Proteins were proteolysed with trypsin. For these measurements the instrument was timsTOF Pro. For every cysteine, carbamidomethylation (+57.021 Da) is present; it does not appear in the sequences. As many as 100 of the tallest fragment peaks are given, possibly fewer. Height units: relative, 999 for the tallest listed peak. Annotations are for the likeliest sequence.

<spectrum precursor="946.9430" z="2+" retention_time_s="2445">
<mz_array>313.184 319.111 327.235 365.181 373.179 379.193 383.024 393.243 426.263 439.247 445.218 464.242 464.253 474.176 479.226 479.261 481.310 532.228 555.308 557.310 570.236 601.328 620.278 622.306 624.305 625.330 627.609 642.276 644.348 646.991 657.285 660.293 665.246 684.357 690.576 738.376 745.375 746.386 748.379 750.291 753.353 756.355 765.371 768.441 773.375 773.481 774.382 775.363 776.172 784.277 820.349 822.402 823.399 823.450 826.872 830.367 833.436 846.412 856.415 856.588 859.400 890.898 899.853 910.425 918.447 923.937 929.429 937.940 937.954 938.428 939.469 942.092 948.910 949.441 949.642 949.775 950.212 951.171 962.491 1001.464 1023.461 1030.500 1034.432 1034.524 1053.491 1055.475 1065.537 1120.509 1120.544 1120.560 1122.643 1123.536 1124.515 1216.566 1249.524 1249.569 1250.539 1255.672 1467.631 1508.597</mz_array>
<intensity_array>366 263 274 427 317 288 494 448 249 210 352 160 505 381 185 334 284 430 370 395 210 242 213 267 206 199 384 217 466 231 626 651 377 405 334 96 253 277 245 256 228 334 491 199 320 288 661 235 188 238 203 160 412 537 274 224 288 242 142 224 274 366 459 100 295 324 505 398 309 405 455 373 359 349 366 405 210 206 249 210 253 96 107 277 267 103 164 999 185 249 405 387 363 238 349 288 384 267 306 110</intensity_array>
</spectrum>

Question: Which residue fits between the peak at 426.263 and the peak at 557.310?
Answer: The residue mass of methionine (M) is 131.040, which matches the gap of 131.047.

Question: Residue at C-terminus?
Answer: K (lysine).

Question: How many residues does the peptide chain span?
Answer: Number of residues: 19.

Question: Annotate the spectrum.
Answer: y13-NH3++ (660.293); y4 (464.253); y7 (765.371); b7 (644.348); y3 (365.181); precursor-NH3++ (938.428); b6 (557.310); b8 (773.375); precursor-H2O++ (937.954); y14 (1467.631); y12 (1249.569); b11-H2O (1053.491); y10 (1023.461); b5 (426.263); y11 (1120.544); y8 (822.402)

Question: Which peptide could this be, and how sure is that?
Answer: IGALAMSEPNSGSDVVSMK
Certainty: secure
Alternative assignments: none

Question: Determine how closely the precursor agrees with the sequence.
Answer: Taking 946.9583 as the calculated m/z, the error equals -16.1 ppm.

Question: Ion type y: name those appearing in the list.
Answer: y3, y4, y7, y8, y10, y11, y12 and y14.